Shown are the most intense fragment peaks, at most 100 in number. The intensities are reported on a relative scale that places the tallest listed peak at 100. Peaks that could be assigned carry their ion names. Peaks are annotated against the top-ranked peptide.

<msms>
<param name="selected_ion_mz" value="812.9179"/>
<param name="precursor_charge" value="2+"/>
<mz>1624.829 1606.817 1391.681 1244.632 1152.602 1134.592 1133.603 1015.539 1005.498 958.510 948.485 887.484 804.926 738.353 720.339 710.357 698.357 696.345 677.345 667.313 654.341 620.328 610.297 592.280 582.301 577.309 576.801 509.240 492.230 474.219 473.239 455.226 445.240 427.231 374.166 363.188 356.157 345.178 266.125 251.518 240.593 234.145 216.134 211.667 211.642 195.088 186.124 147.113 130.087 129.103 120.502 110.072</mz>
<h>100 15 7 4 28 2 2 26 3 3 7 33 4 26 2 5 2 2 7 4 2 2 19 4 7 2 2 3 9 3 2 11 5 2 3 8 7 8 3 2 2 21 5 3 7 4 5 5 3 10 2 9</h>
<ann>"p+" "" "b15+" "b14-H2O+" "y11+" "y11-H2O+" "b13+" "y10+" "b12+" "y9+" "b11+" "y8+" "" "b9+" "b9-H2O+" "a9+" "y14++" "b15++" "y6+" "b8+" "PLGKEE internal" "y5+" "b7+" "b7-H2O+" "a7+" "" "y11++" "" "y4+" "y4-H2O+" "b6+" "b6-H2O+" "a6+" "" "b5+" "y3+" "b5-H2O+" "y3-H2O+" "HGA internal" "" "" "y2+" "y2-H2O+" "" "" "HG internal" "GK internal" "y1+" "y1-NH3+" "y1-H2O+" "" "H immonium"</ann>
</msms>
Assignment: AGTSGVHGAPLGKEESK
P(correct): 0.99
Calculated mass: 1623.8216 Da | Error: -0.2 ppm | Bonds covered: 12 of 16 | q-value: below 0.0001 | Source protein: Transketolase (tkt, P45694) | Protein positions: 256-272 | Taxon: Bacillus subtilis

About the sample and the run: The sample was obtained from Bacillus subtilis subsp. subtilis str. 168. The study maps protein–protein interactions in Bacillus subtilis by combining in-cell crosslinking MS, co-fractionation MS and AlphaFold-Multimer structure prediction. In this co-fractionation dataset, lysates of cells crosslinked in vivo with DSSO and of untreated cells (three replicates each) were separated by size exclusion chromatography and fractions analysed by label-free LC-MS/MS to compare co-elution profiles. Experimental condition: strain: 168. Digested with trypsin. The data come from Q Exactive.